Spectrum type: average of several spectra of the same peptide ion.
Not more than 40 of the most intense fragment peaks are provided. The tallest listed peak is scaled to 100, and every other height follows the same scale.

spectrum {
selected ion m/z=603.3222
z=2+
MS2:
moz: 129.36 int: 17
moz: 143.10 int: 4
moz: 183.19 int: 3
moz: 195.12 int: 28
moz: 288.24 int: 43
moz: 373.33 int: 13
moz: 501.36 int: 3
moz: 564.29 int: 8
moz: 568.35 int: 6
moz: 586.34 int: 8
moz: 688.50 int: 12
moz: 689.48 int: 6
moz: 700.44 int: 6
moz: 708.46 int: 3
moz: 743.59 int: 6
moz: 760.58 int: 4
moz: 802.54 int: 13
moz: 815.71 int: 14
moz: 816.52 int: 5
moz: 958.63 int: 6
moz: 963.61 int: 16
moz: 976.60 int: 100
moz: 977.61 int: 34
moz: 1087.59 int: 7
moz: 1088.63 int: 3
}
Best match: TQSSNLSDILK (0.99)
Monoisotopic mass: 1204.6299 Da; Intensity explained: 72%
Annotated peaks: {"y9": 976.60, "y5++": 288.24, "y9 isotope": 977.61, "y1-H2O": 129.36, "y3": 373.33, "y7": 802.54, "y6": 688.50, "y10-NH3": 1087.59, "y9-H2O": 958.63, "b7-H2O": 700.44, "y6 isotope": 689.48, "b5-NH3": 501.36, "y10-NH3 isotope": 1088.63}

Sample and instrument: The sample was prepared from Zea mays. Fragmentation type: HCD. Expect fragment mass errors of up to 0.5 m/z.